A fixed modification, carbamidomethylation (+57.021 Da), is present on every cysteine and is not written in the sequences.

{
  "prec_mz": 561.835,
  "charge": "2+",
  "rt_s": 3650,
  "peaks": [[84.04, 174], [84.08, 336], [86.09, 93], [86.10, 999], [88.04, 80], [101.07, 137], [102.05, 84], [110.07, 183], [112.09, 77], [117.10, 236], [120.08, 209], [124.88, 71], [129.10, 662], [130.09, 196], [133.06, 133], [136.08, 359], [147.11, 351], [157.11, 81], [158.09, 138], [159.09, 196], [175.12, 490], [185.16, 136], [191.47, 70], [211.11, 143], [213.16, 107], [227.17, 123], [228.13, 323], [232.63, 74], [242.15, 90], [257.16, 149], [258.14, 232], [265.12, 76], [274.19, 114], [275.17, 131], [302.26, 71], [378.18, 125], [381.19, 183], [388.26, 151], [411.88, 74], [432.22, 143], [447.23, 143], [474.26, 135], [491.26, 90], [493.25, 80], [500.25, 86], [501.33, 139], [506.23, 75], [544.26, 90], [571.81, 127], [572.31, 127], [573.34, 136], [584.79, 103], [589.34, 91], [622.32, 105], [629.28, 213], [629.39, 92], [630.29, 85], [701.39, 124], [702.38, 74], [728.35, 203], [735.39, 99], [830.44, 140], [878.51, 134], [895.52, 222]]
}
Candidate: VQH(+15.99)IQLLQK
Match probability: 90%
Alternative assignments: none found
Mods: oxidation on H3; Chemical formula: C50H87N15O14; Protein match: Fibrinogen alpha chain (FGA, P02671); Residues: 149-157; Organism: Homo sapiens; Observed mass: 1121.655 Da; Stretches of unproven order: V1-Q2
Interpreted peaks: [(84.04, "immonium Q-NH3"), (84.08, "immonium K-NH3"), (86.10, "immonium L/I"), (101.07, "immonium Q"), (110.07, "immonium H"), (129.10, "y1-H2O"), (130.09, "y1-NH3"), (147.11, "y1"), (211.11, "b2-NH3"), (228.13, "b2"), (257.16, "y2-H2O"), (258.14, "y2-NH3"), (275.17, "y2"), (381.19, "b3"), (388.26, "y3"), (501.33, "y4"), (622.32, "b5"), (629.39, "y5"), (878.51, "y7-NH3"), (895.52, "y7")]

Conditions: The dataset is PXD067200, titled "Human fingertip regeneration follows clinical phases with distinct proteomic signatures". Species of origin: Homo sapiens. Conditions of this sample: material: wound fluid; clinical group: fingertip amputation wound; treatment: silicone finger cap. enzyme=trypsin. Acquisition was done on Q Exactive HF.